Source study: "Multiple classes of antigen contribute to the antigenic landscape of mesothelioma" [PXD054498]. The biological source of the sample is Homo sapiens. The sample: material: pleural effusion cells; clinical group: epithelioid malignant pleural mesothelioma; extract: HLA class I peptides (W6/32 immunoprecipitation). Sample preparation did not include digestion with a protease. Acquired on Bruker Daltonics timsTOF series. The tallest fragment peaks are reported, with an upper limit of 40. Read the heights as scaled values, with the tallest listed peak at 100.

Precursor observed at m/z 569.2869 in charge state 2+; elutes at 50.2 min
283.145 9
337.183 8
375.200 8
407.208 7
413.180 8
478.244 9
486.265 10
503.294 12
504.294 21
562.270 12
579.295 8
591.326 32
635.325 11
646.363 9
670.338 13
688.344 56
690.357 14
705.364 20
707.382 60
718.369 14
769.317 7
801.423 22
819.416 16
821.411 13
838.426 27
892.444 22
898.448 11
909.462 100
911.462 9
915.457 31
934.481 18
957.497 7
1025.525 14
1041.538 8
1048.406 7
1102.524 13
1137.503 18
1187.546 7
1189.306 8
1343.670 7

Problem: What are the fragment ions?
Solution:
| m/z | ion |
|---|---|
| 579.30 | y4 |
| 707.38 | y5 |
| 838.43 | y6 |
| 909.46 | y7 |
| 562.27 | y4-NH3 |
| 690.36 | y5-NH3 |
| 821.41 | y6-NH3 |
| 892.44 | y7-NH3 |
| 413.18 | b4-H2O |
| 688.34 | b6-H2O |
| 801.42 | b7-H2O |
| 915.46 | b8-H2O |
| 375.20 | FLN internal |
| 407.21 | MKF internal |
| 478.24 | AMKF internal |
| 503.29 | KFLN internal |

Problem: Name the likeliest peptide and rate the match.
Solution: EVAMKFLNW
P(correct): 99%